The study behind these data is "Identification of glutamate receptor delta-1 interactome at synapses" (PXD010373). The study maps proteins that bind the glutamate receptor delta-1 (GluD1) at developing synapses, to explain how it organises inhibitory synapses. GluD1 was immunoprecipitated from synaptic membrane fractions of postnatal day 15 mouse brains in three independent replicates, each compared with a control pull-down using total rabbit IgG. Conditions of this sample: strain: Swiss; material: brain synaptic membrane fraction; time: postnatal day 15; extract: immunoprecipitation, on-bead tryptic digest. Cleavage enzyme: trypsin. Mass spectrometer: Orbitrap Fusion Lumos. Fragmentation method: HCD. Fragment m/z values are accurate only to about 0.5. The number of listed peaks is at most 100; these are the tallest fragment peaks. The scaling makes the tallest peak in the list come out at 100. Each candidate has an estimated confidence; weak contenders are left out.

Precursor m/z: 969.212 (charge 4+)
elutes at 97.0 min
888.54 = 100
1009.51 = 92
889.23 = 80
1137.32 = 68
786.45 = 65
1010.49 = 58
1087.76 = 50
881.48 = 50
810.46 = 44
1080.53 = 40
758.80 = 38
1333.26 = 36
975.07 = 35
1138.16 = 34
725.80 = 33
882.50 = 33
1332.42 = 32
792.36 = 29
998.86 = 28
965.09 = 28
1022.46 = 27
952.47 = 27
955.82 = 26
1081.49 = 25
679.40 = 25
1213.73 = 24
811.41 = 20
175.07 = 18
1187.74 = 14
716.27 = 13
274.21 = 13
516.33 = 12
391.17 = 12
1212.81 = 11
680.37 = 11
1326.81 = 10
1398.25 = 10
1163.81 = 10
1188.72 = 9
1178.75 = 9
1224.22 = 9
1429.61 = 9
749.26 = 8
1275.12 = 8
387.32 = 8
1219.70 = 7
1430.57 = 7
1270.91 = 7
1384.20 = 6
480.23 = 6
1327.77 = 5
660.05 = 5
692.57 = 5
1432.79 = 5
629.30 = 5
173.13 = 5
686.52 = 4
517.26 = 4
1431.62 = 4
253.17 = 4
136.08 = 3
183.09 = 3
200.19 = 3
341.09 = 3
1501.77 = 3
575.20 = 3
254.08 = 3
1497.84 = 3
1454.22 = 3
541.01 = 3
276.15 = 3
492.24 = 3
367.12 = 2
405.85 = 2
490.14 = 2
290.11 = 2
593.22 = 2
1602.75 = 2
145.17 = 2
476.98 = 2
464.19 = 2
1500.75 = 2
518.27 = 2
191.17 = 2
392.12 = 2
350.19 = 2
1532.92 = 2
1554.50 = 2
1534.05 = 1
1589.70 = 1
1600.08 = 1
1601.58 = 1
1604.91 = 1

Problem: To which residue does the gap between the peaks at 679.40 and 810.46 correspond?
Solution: Spacing 131.06 -> methionine (M), residue mass 131.04.

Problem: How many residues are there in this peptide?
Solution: Length: 36 residues.

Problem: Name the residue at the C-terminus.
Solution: Residue: arginine (R).

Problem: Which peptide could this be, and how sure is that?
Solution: IRDEDKESTFGYVHGVSGPVVTACDMAGAAMYELVR
ID confidence: 99%

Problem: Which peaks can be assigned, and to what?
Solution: immonium Y (136.08); y1 (175.07); b2-NH3 (253.17); y2 (274.21); b3-H2O (367.12); y3 (387.32); y6++ (405.85); y8++ (476.98); y4 (516.33); y4 13C (517.26); y10++ (541.01); b5 (629.30); y5 (679.40); y5 13C (680.37); b20+++ (725.80); b21+++ (758.80); b22+++ or y6-H2O (792.36); y6 (810.46); y6 13C (811.41); y7 (881.48); y7 13C (882.50); b25+++ (888.54); y8 (952.47); b27+++ (955.82); prec-H2O++++ (965.09); b28+++ (975.07); b29+++ (998.86); y9 (1009.51); y9 13C (1010.49); b30+++ (1022.46); y10 (1080.53); y10 13C (1081.49); b20++ (1087.76); b21++ (1137.32); b22-H2O++ (1178.75); b22++ (1187.74); y12 or y26++ (1326.81); b25++ (1332.42); y13 (1429.61); y13 13C (1430.57); y14 (1500.75)

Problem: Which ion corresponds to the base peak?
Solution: Peak m/z 888.54 -> b25+++: the first 25 residues (IRDEDKESTFGYVHGVSGPVVTACD), charge 3+.

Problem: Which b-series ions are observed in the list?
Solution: b5, b20, b21, b22, b25, b27, b28, b29 and b30.

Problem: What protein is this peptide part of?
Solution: V-type proton ATPase catalytic subunit A (Atp6v1a, P50516), residues 9 to 44.

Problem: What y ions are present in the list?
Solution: y1, y2, y3, y4, y5, y6, y7, y8, y9, y10, y13 and y14.